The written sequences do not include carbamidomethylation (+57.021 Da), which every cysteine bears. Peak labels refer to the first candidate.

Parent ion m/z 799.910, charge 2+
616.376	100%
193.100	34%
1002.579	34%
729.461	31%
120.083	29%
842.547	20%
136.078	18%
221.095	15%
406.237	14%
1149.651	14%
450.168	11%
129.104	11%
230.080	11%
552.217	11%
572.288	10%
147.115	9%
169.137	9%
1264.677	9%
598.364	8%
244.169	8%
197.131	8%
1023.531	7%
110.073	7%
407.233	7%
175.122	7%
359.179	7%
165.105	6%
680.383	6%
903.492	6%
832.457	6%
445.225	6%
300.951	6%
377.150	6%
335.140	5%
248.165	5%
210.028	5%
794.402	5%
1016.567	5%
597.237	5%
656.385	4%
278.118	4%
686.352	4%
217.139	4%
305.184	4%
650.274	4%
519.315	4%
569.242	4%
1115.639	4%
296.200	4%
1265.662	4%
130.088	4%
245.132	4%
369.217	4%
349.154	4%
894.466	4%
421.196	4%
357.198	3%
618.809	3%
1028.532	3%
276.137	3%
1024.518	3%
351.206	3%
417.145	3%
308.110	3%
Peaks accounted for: [(120.083, "imm(F)"), (129.104, "y1-H2O"), (130.088, "y1-NH3"), (136.078, "imm(Y)"), (147.115, "y1"), (193.100, "a2"), (221.095, "b2"), (230.080, "int. ND"), (248.165, "y2"), (278.118, "int. YN"), (308.110, "int. FC"), (335.140, "b3"), (369.217, "int. PLGT"), (377.150, "int. NDF"), (406.237, "y4"), (421.196, "int. FCL"), (450.168, "b4"), (569.242, "a5"), (597.237, "b5"), (598.364, "y6-H2O"), (616.376, "y6"), (729.461, "y7"), (842.547, "y8"), (1002.579, "y9"), (1149.651, "y10"), (1264.677, "y11")]
ID: GYNDFCLLPLGTTK
Estimated probability: 0.99
PTMs: only the fixed ones
Chemical formula: C72H111N17O22S
Calculated mass: 1597.7810 Da
Share of listed intensity explained: 67%
Cleavages seen: 10 of 13
Protein match: Peptidase S51 dipeptidase E (BTBSAS_140004, A0A1D2L3E9)
Organism: Brochothrix thermosphacta
Precursor neutral mass: 1597.805 Da
Order not fixed by the main ion series: G1-Y2, P9-L10, G11-T12

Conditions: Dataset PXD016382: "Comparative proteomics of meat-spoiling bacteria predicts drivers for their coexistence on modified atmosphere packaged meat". Recorded for this sample: material: bacterial cells; medium: meat simulation medium; time: exponential growth phase. Digestion enzyme: trypsin. Peptides were fragmented with HCD and the spectra were recorded on Q Exactive HF-X.